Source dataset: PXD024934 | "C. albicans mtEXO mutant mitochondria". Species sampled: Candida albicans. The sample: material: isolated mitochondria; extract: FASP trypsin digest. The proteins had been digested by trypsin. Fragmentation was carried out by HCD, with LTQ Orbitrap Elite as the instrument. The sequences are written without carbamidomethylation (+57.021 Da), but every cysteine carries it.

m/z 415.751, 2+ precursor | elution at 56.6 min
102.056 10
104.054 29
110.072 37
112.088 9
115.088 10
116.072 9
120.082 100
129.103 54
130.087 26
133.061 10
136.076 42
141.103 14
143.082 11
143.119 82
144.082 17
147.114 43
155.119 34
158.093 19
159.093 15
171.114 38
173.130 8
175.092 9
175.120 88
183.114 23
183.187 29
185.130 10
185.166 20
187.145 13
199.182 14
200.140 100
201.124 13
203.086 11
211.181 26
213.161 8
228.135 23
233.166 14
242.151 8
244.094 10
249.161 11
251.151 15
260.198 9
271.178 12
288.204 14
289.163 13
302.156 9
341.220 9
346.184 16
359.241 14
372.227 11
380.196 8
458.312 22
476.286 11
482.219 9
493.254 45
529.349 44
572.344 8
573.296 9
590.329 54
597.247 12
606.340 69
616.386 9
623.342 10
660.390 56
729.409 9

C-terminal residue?
R, that is, arginine.

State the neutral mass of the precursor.
The calculation (m/z − 1.00728) × 2 returns 829.487 Da.

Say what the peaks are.
175.120 y1 +R, 288.204 y2 +L, 359.241 y3 +A, 458.312 y4 +V, 529.349 y5 +A, 660.390 y6 +M, 171.114 b2 +AV, 302.156 b3 +M, 158.093 y1-NH3, 271.178 y2-NH3, 143.119 a2, 242.151 int AVA, 104.054 M immonium, 112.088 R-NH3 immonium

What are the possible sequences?
1. AVMAVALR: almost certain

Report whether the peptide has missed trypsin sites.
Zero missed sites.